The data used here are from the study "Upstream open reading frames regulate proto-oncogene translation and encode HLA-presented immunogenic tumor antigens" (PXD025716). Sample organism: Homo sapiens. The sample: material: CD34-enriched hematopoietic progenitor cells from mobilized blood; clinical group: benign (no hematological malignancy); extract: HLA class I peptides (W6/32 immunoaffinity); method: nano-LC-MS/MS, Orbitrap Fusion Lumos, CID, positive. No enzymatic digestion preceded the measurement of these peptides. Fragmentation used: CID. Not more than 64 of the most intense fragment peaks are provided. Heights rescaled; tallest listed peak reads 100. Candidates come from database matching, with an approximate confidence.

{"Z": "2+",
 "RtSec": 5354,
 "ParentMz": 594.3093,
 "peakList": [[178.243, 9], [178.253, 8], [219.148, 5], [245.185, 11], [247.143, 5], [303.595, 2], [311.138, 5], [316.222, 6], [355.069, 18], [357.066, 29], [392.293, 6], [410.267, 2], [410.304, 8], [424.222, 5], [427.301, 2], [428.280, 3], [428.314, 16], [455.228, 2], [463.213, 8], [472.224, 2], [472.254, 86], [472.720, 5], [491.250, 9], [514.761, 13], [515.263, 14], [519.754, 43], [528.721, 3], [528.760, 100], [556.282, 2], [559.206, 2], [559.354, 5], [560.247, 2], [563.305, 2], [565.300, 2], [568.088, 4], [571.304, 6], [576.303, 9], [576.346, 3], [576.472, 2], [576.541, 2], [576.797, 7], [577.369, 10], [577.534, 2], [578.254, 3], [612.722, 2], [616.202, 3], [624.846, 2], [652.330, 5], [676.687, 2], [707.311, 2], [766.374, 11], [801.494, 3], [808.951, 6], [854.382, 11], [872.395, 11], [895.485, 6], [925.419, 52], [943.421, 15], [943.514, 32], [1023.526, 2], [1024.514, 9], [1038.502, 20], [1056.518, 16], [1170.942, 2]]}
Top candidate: EYERFFALL (confidence 99%)
Formula: C58H82N12O15; Calculated monoisotopic mass: 1186.6023 Da; Precursor error: +1.5 ppm; Explained intensity: 43%; Cleavages seen: 4 of 8; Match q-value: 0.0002; Source protein: Acrosin-binding protein (ACRBP, Q8NEB7); Protein positions: 42-50; Species: Homo sapiens
Marked peaks:
- 528.76: b8(2+)
- 925.42: b7-18
- 519.75: b8-18(2+)
- 1038.50: b8-18
- 1056.52: b8
- 943.42: b7
- 854.38: b6-18
- 245.19: y2
- 872.40: b6
- 463.21: b7-18(2+)
- 316.22: y3
- 578.25: b4
- 472.22: b7(2+)
- 560.25: b4-18
- 707.31: b5-18
Apparently also in the isolation window: FYINSGTLQF, 2+, precursor 595.30. Ions: b2 311.14, b3 424.22, y5 565.30, y6 652.33, y7 766.37, b9 1024.51